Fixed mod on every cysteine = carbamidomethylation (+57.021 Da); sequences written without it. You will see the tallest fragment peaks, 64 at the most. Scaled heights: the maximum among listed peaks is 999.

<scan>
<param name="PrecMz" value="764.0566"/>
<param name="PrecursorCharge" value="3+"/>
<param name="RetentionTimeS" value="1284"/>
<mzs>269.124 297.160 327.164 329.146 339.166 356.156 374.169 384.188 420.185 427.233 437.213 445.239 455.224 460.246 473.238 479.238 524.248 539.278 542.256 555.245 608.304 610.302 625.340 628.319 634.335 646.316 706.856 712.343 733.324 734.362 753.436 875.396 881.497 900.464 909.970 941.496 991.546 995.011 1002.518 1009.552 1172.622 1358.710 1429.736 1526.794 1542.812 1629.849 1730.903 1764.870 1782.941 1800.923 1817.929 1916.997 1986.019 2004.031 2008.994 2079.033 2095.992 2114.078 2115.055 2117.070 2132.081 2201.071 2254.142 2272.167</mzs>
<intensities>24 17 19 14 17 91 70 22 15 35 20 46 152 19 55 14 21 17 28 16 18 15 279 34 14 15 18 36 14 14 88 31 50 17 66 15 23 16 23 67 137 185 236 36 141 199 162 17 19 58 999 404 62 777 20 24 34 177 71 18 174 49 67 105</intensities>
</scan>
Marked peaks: 1817.93 = y18+, 1917.00 = y19+, 2004.03 = y20+, 1002.52 = y20++, 374.17 = b4+, 473.24 = b5+, 900.46 = y18-H2O++, 1986.02 = y20-H2O+, 269.12 = b3-H2O+, 356.16 = b4-H2O+, 455.22 = b5-H2O+, 2008.99 = b21-NH3+, 445.24 = a5+
Likeliest peptide: ATNSVGSKDSSGALIVQEPPSFV [60%]; alternatively other [40%]

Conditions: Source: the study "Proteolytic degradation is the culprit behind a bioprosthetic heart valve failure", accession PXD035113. Sample from Homo sapiens. The protease here was trypsin. Mass spectrometer: maXis.